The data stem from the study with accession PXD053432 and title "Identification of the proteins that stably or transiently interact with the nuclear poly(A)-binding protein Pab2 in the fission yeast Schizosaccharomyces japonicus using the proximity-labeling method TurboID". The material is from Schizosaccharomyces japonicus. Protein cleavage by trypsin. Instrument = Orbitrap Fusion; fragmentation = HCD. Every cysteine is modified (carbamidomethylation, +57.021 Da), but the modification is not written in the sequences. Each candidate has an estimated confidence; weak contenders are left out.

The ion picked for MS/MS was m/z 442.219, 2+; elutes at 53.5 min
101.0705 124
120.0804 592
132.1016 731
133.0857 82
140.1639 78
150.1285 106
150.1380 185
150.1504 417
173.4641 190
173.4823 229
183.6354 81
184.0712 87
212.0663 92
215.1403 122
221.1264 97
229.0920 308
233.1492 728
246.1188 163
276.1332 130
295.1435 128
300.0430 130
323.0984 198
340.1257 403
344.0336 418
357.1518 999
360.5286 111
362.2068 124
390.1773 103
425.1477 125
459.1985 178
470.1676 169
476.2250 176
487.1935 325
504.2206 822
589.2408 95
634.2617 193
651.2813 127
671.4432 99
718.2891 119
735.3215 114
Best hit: NNQFFTL
Estimated probability: 98%
Share of listed intensity explained: 64%
Protein match: Reticulon-like protein (rtn1, B6JZ25)
Position in protein: 296-302
Taxon: Schizosaccharomyces japonicus
Peptide ends: one end was not made by the enzyme
Order not fixed by the main ion series: none
Annotation: 101.0705 imm Q | 120.0804 imm F | 132.1016 y(1) | 212.0663 b(2)-NH3 | 215.1403 y(2)-H2O | 229.0920 b(2) | 233.1492 y(2) | 276.1332 int QF | 295.1435 int FF | 340.1257 b(3)-NH3 | 357.1518 b(3) | 362.2068 y(3)-H2O | 390.1773 int NQF | 476.2250 a(4) | 487.1935 b(4)-NH3 | 504.2206 b(4) | 634.2617 b(5)-NH3 | 651.2813 b(5)